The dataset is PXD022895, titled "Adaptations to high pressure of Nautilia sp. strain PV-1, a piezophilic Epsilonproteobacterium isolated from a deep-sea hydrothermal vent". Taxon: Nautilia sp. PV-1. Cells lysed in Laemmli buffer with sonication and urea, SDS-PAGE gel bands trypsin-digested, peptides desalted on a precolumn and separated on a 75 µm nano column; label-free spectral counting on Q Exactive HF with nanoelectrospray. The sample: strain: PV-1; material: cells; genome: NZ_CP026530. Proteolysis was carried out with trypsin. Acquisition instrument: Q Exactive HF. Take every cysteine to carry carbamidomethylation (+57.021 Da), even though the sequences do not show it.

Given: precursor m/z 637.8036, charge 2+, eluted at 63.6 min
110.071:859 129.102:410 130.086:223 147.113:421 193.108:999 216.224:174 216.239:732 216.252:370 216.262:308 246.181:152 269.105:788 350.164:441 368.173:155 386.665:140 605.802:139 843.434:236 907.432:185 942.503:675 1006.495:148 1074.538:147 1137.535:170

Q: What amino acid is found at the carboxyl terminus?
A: Lysine, symbol K.

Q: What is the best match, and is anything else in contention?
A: HMVWAM[Oxidation]ADAVK (confidence 99%)

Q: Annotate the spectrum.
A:
m/z 110.071: immonium H
m/z 129.102: y1-H2O
m/z 130.086: y1-NH3
m/z 147.113: y1
m/z 246.181: y2
m/z 269.105: b2
m/z 350.164: b3-H2O
m/z 368.173: b3
m/z 386.665: b6^2
m/z 605.802: precursor-CH4SO^2
m/z 843.434: y8-CH4SO
m/z 907.432: y8
m/z 942.503: y9-CH4SO
m/z 1006.495: y9
m/z 1137.535: y10

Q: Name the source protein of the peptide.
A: Rubrerythrin subfamily (NAMH_1225, B9L5I0, Nautilia profundicola), residues 41 to 51.

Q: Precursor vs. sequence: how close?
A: Compared with the calculated m/z (637.8047), the error amounts to -1.6 ppm.

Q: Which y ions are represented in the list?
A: y1, y2, y8, y9 and y10.

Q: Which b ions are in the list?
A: b2, b3 and b6.